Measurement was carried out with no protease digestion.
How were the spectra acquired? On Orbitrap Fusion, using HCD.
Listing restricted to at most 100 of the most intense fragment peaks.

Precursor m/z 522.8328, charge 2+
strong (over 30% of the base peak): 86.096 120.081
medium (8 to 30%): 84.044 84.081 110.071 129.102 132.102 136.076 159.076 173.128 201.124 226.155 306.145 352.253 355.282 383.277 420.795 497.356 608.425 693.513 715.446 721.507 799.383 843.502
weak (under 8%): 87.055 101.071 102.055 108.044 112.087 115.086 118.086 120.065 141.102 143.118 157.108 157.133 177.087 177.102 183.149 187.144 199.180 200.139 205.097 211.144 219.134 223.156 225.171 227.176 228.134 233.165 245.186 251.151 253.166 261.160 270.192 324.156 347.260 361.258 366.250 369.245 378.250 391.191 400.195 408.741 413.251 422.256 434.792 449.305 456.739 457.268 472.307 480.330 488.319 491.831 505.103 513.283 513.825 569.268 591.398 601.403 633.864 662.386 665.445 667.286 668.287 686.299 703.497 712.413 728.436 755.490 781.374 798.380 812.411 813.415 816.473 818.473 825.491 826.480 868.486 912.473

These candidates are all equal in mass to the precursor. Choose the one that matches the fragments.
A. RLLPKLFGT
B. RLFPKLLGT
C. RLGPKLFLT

Candidate A.

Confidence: almost certain
Fragment annotation: y1 at 120.065 | y2 at 177.087 | y3 at 324.156 | y6 at 662.386 | b2 at 270.192 | b3 at 383.277 | b4 at 480.330 | b5 at 608.425 | b6 at 721.507 | b6++ at 361.258 | b7++ at 434.792 | y1-H2O at 102.055 | y2-H2O at 159.076 | y3-H2O at 306.145 | b2-NH3 at 253.166 | b3-NH3 at 366.250 | b5-NH3 at 591.398 | b6-H2O at 703.497 | b6-H2O++ at 352.253 | a3 at 355.282 | a6 at 693.513 | precursor-H2O++ at 513.825 | immonium K-NH3 at 84.081 | immonium L/I at 86.096 | immonium R-NH3 at 112.087 | immonium F at 120.081